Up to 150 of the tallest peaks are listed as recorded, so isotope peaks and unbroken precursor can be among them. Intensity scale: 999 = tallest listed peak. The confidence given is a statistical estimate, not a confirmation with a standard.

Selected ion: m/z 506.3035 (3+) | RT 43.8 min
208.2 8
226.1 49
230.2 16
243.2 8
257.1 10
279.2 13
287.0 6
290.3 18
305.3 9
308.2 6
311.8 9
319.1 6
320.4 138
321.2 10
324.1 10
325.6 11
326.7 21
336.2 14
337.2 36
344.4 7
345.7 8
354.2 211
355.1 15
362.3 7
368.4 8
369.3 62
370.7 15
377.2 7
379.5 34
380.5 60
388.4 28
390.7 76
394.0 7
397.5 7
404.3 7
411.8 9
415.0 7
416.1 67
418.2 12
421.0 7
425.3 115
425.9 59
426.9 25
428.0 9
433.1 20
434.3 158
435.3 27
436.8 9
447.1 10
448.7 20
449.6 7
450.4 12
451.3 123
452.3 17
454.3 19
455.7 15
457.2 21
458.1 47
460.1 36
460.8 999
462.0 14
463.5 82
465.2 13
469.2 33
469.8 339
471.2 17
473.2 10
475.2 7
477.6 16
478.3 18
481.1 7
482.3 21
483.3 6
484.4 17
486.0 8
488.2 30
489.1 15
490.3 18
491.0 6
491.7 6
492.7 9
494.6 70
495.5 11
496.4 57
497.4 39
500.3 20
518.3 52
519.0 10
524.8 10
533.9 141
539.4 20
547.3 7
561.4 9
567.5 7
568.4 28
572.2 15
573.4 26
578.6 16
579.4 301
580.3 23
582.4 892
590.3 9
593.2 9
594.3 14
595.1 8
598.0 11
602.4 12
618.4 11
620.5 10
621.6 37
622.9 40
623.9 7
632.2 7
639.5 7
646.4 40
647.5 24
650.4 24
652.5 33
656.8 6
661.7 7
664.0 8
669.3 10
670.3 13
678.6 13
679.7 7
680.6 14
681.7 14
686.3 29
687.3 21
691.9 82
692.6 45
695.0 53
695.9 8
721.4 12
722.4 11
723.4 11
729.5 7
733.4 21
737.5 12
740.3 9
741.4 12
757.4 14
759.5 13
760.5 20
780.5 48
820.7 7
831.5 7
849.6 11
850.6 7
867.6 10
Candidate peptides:
- (+304.21)-YALQSAAGK(+304.21) (confidence 90%)
Calculated monoisotopic mass: 1515.8906 Da
Mass error: -1.3 ppm
Share of listed intensity explained: 39%
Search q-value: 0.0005
Taxon: Homo sapiens
Peak assignments:
mz,ion
369.3,y(5)++
425.3,b(5)-H2O++
434.3,b(5)++ or y(1)-NH3+
451.3,y(1)+
452.3,y(1)+ isotope
460.8,b(6)-H2O++
469.8,b(6)++
533.9,b(8)++
579.4,y(3)+
580.3,y(3)+ isotope
650.4,y(4)+
652.5,b(3)+
780.5,b(4)+

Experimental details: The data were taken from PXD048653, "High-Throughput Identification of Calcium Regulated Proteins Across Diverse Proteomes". The origin of the sample is Homo sapiens. HEK293T lysate mixed with EGTA, CaCl2, MgCl2 or both, heated 42-62 °C, soluble fraction collected; reduced, alkylated, SP3 cleanup, LysC/trypsin digestion, TMTpro labelling, fractionation; Orbitrap Eclipse LC-MS/MS. Sample conditions: strain: HEK293T; material: cell lysate, soluble fraction after heating; treatment: thermal gradient 42-62 °C (PISA); fraction: 2. The protease used was trypsin. MS2 spectra: CID, acquired on Orbitrap Eclipse. Fragment m/z values are accurate only to about 0.5.